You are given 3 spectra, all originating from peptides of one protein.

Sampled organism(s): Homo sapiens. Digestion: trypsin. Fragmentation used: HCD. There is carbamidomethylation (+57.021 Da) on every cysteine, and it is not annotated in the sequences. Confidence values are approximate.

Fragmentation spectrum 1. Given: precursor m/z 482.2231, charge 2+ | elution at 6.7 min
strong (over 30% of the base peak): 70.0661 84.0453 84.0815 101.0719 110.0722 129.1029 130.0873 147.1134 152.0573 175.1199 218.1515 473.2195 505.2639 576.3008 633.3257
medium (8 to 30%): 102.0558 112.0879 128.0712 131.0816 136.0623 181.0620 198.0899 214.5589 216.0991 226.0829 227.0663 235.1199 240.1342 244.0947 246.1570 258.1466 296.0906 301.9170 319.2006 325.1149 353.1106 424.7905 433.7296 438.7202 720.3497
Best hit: QDSGAGETAK - firm
Peaks accounted for:
imm(K-NH3): 84.0815
y1-H2O: 129.1029
precursor-H2O++: 473.2195
y5: 505.2639
y1: 147.1134
y2: 218.1515
a1: 101.0719
y6: 576.3008
imm(E-H2O): 84.0453
y7: 633.3257
y1-NH3: 130.0873
y3: 319.2006
y8: 720.3497
imm(E): 102.0558
b2-NH3: 227.0663
a2: 216.0991
b2-H2O: 226.0829
b2: 244.0947

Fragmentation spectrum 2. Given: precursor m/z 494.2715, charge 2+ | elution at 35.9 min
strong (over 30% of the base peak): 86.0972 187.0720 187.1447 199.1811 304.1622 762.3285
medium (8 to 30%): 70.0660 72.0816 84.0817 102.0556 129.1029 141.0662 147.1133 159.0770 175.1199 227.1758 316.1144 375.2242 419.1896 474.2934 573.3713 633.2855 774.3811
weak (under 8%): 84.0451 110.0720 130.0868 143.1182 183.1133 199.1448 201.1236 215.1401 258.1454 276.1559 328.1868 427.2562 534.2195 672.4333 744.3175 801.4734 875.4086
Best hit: GEEVVVVEK - firm
Peaks accounted for:
b2: 187.0720
a2: 159.0770
imm(V): 72.0816
y3: 375.2242
imm(E): 102.0556
y1: 147.1133
y4: 474.2934
y1-H2O: 129.1029
imm(K-NH3): 84.0817
b3: 316.1144
y6: 672.4333
y2: 276.1559
imm(E-H2O): 84.0451
y7: 801.4734
internal EVVV: 427.2562
y2-H2O: 258.1454
internal EVV: 328.1868
y1-NH3: 130.0868

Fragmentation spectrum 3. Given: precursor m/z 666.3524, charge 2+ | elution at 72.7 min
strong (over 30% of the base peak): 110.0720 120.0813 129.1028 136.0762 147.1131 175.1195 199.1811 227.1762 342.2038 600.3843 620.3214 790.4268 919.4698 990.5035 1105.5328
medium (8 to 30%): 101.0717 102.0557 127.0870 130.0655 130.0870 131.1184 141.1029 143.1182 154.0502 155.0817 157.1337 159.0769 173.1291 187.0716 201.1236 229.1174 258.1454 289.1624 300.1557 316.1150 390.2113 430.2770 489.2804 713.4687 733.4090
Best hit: LLDAEGLMVTGGR - firm
Peaks accounted for:
a2: 199.1811
y8: 790.4268
y11: 1105.5328
y6: 620.3214
b3: 342.2038
y1: 175.1195
y9: 919.4698
b2: 227.1762
y10: 990.5035
y4: 390.2113
imm(E): 102.0557
y5: 489.2804
internal VT-CO: 173.1291
internal VT: 201.1236
y7: 733.4090
internal DA: 187.0716
internal DAE: 316.1150
internal LD: 229.1174
y3: 289.1624
internal LDA: 300.1557
internal TG: 159.0769
internal VTG: 258.1454

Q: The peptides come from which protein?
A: Apolipoprotein B receptor (APOBR, Q0VD83).

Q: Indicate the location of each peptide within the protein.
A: QDSGAGETAK (116-125), GEEVVVVEK (247-255), LLDAEGLMVTGGR (916-928).

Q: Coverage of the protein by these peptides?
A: Of 1097 residues, they cover 32 (3%).